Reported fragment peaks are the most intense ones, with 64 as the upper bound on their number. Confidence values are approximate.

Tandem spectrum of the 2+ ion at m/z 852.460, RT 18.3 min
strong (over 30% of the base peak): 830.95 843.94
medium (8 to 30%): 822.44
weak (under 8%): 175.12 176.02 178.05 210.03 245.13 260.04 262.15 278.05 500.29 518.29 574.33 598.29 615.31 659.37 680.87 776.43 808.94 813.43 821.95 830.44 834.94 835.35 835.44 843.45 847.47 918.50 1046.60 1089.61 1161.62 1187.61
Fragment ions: 175.12 is y1, 262.15 is y2, 776.43 is y7, 847.47 is y8, 918.50 is y9, 1089.61 is y10, 680.87 is y12(2+), 500.29 is b4, 615.31 is b5, 245.13 is y2-17, 830.44 is y8-17, 1187.61 is y11-17, 598.29 is b5-17, 843.45 is precursor-18(2+), 843.94 is precursor-17(2+)
Match: LTERDK[+43.0058]AANTSLVSR - 85%
Formula: C69H122N24O26; Calculated mass: 1702.8962 Da; Matched intensity: 32%; Bonds covered: 8 of 14; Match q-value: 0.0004; From protein: CRISPR type III-B/RAMP module RAMP protein Cmr6 (NITINOP_1038, A0A0S4KRP8); Residues: 75-89; Species: Candidatus Nitrospira; Neutral mass: 1702.905 Da

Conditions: Sample source (organism): Candidatus Nitrospira inopinata. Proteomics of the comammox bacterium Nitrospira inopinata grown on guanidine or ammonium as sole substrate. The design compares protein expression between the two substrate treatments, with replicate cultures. Peptides were generated by digestion with trypsin. The instrument in this experiment was Q Exactive HF; ions were fragmented by HCD.